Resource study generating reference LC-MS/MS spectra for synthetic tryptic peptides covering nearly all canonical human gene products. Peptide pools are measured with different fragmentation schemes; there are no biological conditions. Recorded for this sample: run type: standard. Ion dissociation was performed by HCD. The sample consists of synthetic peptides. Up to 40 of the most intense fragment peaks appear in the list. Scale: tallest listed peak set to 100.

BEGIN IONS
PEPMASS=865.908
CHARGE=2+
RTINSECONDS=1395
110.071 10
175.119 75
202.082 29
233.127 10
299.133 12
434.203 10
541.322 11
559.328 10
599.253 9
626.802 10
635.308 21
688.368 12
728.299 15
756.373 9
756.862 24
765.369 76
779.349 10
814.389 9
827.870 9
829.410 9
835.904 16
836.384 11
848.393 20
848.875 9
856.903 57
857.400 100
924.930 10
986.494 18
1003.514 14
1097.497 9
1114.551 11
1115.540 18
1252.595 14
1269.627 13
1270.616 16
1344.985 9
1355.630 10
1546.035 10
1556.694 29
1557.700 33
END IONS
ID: SNPYHESVEELRDR - confident
Mods: none
Formula: C72H111N23O27
Share of listed intensity explained: 78%
Marked peaks: 110.071: H immonium, 175.119: y1, 202.082: b2, 299.133: b3, 541.322: y4-18, 559.328: y4, 599.253: b5, 626.802: y10-17^2, 635.308: y10^2, 688.368: y5, 728.299: b6, 756.373: y12-18^2, 756.862: y12-17^2, 765.369: y12^2, 856.903: p-18^2, 857.400: p-17^2, 986.494: y8-17, 1003.514: y8, 1114.551: y9-18, 1115.540: y9-17, 1252.595: y10-17, 1269.627: y10, 1556.694: b13, 1557.700: b13 isotope